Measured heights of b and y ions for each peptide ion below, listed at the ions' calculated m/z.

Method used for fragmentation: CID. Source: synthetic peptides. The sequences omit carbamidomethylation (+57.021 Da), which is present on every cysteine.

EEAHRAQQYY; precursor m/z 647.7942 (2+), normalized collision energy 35
[
557.257|100.00 = b9++
467.188|91.99 = b4
475.726|49.00 = b8++
518.752|28.00 = y8++
822.385|21.00 = b7
828.400|20.00 = y6
345.145|18.01 = y2
950.444|18.01 = b8
583.273|12.00 = y9++
483.233|10.00 = y7++
623.290|10.00 = b5
694.327|10.00 = b6
411.696|8.00 = b7++
965.459|8.00 = y7
473.203|6.00 = y3
1036.496|5.00 = y8
601.262|3.00 = y4
259.092|2.00 = b2
312.148|2.00 = b5++
347.667|2.00 = b6++
414.704|2.00 = y6++
672.299|2.00 = y5
]

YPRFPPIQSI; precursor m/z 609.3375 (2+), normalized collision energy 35
[
500.274|100.00 = b8++
543.790|89.99 = b9++
871.482|60.99 = b7
999.541|49.00 = b8
564.293|25.00 = b4
654.382|23.00 = y6
219.134|18.01 = y2
527.806|15.00 = y9++
347.193|12.00 = y3
661.346|10.00 = b5
417.224|9.00 = b3
436.245|9.00 = b7++
557.329|8.00 = y5
801.451|8.00 = y7
379.703|5.00 = b6++
957.552|4.00 = y8
331.176|3.00 = b5++
479.279|2.00 = y8++
758.398|2.00 = b6
1086.573|2.00 = b9
261.123|1.00 = b2
1054.604|1.00 = y9
]

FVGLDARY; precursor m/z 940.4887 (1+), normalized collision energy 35
[
409.219|100.00 = y3
759.415|54.00 = b7
694.352|5.00 = y6
524.246|4.00 = y4
793.420|4.00 = y7
338.182|3.00 = y2
532.277|3.00 = b5
304.166|2.00 = b3
603.314|2.00 = b6
417.250|1.00 = b4
]

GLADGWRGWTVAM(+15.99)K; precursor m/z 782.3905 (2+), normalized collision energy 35
[
604.306|100.00 = y10++
1199.596|35.01 = b11
1270.633|30.00 = b12
999.480|21.00 = b9
697.338|15.00 = y12++
753.880|15.00 = y13++
1100.527|13.00 = b10
365.185|12.00 = y3
565.301|11.00 = y5
756.379|11.00 = b7
1417.668|9.00 = b13
294.148|7.00 = y2
635.820|7.00 = b12++
464.254|6.00 = y4
808.402|6.00 = y7
661.819|5.00 = y11++
709.338|5.00 = b13++
600.278|4.00 = b6
964.503|3.00 = y8
1207.604|3.00 = y10
575.795|2.00 = y9++
813.400|2.00 = b8
1150.583|2.00 = y9
357.177|1.00 = b4
414.198|1.00 = b5
482.755|1.00 = y8++
1322.631|1.00 = y11
]

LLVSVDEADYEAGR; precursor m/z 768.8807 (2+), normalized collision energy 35
[
1025.417|100.00 = y9
655.797|62.99 = y12++
1211.517|58.98 = y11
710.310|36.01 = y6
910.390|31.01 = y8
781.348|30.00 = y7
595.283|22.00 = y5
1124.485|20.00 = y10
1310.586|18.01 = y12
432.220|15.00 = y4
942.478|12.00 = b9
627.371|11.00 = b6
512.344|10.00 = b5
413.276|9.00 = b4
303.178|8.00 = y3
326.244|8.00 = b3
712.339|8.00 = y13++
756.414|7.00 = b7
827.451|7.00 = b8
1305.621|7.00 = b12
227.175|6.00 = b2
1234.584|6.00 = b11
606.262|5.00 = y11++
1105.541|5.00 = b10
562.746|4.00 = y10++
232.140|3.00 = y2
513.212|3.00 = y9++
]